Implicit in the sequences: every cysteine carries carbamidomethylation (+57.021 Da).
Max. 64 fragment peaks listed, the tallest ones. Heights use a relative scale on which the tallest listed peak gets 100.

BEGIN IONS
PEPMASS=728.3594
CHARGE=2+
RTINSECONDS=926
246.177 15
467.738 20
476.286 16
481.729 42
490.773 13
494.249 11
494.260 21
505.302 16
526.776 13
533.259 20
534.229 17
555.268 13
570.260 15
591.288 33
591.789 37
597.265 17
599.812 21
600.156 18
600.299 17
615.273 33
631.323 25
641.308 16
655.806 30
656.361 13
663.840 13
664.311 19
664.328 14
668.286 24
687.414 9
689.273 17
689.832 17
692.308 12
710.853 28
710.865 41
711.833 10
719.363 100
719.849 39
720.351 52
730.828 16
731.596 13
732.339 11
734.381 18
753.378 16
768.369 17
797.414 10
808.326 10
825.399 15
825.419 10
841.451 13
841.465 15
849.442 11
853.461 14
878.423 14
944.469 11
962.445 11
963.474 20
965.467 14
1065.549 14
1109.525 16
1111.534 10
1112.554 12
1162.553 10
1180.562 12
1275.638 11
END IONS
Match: EEAERPLHFAEK (0.98)
Calculated monoisotopic mass: 1454.7154 Da; Precursor mass error: -7.7 ppm; Bond coverage: 6 of 11; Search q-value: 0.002; Protein match: Arf-GAP with Rho-GAP domain, ANK repeat and PH domain-containing protein 1 (ARAP1, Q96P48); Position in protein: 1229-1240; Order not fixed by the main ion series: E2-R5, P6-L7, E11-K12
Peak annotations:
m/z 481.729: b8^2+
m/z 490.773: y8-NH3^2+
m/z 494.260: y4
m/z 555.268: b9^2+
m/z 597.265: b5-H2O
m/z 615.273: b5
m/z 631.323: y5
m/z 663.840: y11^2+
m/z 719.363: p-H2O^2+
m/z 719.849: p-NH3^2+
m/z 720.351: p-NH3^2+ 13C
m/z 797.414: a7
m/z 825.419: b7
m/z 841.451: y7
m/z 944.469: b8-H2O
m/z 962.445: b8
m/z 1109.525: b9
m/z 1162.553: b10-H2O
m/z 1180.562: b10

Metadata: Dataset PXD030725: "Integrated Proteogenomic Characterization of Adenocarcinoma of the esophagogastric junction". Sample source (organism): Homo sapiens. Sample details: material: esophagogastric junction tissue. Digestion of the proteins employed trypsin. Analysis was carried out on autoflex.